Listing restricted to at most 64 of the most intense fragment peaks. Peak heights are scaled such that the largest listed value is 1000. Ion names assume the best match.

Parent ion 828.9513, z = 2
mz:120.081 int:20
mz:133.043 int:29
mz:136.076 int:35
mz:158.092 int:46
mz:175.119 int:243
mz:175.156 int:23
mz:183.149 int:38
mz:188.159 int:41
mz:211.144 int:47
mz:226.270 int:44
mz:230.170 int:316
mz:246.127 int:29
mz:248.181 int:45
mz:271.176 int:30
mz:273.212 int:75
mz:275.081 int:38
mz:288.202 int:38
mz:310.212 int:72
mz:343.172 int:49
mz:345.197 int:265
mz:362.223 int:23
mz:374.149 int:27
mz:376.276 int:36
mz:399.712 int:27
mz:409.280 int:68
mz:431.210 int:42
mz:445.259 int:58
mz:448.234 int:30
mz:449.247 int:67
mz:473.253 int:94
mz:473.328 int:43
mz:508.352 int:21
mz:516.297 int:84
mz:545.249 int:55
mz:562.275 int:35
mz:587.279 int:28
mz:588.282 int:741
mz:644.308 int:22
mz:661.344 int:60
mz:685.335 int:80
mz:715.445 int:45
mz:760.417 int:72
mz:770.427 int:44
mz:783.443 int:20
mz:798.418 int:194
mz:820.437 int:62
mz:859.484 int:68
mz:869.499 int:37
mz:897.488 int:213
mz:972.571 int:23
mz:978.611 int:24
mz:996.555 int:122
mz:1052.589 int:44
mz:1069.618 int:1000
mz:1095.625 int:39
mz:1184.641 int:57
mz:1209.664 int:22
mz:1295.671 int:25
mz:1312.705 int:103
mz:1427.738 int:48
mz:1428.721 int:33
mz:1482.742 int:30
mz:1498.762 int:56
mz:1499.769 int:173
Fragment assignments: y1 +R (175.119), y2 +L (288.202), y3 +C[Carbamidomethyl] (448.234), y4 +N (562.275), y5 +V (661.344), y6 +V (760.417), y7 +V (859.484), y8 +I (972.571), y9 +P (1069.618), y10 +D (1184.641), y11 +Q (1312.705), b1 +[TMT6plex]-D (345.197), b2 +Q (473.253), b3 +D (588.282), b4 +P (685.335), b5 +I (798.418), b6 +V (897.488), b7 +V (996.555), b8 +V (1095.625), b9 +N (1209.664), y1-NH3 (158.092), y2-NH3 (271.176), y3-NH3 (431.210), y4-NH3 (545.249), y9-NH3 (1052.589), y11-NH3 (1295.671), a2 (445.259), a5 (770.427), precursor-NH3^2 (820.437), internal PI-CO (183.149), internal PI (211.144), internal NC[Carbamidomethyl] (275.081), internal PIV (310.212), internal VNC[Carbamidomethyl] (374.149), internal PIVV (409.280), internal PIVVV (508.352), immonium C(cam) (133.043), intact tag (230.170)
Ranked matches: {"[TMT6plex]-DQDPIVVVNC[Carbamidomethyl]LR": "99%"}
Mods: a TMT 6/10/11-plex tag on the N-terminus and carbamidomethylation on C10 | Chemical formula: C68[13C]4H122N19[15N]O22S | Monoisotopic mass: 1655.8868 Da | Precursor error: +0.8 ppm | Explained intensity: 80% | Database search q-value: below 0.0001 | Protein: AP-4 complex subunit beta-1 (AP4B1, Q9Y6B7) | Organism: Homo sapiens | Observed mass: 1655.888 Da

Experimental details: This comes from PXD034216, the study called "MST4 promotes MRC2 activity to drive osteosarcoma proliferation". Sample species: Homo sapiens. The sample: strain: SaOS-2; material: osteosarcoma cells; tmt mix: MST4 overexpression and empty vector control, three replicates each. Digestion protease: trypsin. Instrument = Orbitrap Fusion; fragmentation = HCD.